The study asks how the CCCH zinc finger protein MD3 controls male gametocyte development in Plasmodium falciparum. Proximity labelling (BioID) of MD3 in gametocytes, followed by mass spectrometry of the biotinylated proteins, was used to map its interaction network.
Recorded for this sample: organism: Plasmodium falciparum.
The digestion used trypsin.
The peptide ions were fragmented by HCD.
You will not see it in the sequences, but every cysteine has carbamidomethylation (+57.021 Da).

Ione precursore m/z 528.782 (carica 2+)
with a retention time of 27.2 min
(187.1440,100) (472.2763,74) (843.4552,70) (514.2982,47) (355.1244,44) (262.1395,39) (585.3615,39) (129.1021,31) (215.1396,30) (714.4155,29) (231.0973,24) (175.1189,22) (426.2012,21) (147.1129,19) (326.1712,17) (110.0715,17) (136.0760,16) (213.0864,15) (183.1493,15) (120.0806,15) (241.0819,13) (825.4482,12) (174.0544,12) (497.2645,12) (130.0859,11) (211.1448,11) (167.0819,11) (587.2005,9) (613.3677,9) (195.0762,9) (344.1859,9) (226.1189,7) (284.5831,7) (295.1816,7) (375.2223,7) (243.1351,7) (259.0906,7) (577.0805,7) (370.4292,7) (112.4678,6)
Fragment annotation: {"147.11": "y1 +K", "262.14": "y2 +D", "375.22": "y3 +I", "472.28": "y4 +P", "585.36": "y5 +L", "259.09": "b2 +EE", "129.10": "y1-H2O", "130.09": "y1-NH3", "241.08": "b2-H2O", "355.12": "b3-H2O", "231.10": "a2", "326.17": "int PID"}
Peptide call: EENVLPIDK
Assignment confidence: 99%
Chemical formula: C46H77N11O17; Theoretical neutral mass: 1055.5499 Da; Backbone bonds with an ion: 6 of 8; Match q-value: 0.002